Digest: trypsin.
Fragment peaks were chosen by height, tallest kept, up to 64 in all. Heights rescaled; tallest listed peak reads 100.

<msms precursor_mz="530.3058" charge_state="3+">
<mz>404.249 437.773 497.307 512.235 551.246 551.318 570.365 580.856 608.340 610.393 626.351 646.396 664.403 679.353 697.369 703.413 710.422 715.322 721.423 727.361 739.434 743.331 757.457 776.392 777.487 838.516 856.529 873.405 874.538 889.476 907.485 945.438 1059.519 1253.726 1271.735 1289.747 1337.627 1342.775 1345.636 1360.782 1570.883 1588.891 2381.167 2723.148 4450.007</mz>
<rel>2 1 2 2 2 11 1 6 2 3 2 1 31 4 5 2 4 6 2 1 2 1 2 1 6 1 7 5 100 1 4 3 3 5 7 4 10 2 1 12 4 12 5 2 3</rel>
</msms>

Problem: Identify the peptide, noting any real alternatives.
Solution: EVAETGKPILFVGTK (99%)

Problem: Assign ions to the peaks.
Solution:
404.249: y4
437.773: y8++
512.235: b5-H2O
551.318: y5
570.365: int. PILFV
580.856: y11++
646.396: y6-H2O
664.403: y6
721.423: y14-H2O++
777.487: y7
856.529: y8-H2O
874.538: y8
907.485: b9-H2O
1271.735: y12-H2O
1289.747: y12
1342.775: y13-H2O
1360.782: y13
1588.891: prec

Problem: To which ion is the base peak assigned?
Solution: The signal at m/z 874.538 is annotated y8: the last 8 residues (PILFVGTK), charge 1+.

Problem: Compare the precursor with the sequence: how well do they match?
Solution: We calculate m/z 530.3030, so the error is +5.3 ppm.

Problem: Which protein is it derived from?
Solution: Small ribosomal subunit protein uS2 (rpsB, Q185S8), residues 59 to 73.

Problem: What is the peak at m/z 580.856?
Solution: The peak at m/z 580.856 belongs to y11++, i.e. the last 11 residues (TGKPILFVGTK), charge 2+.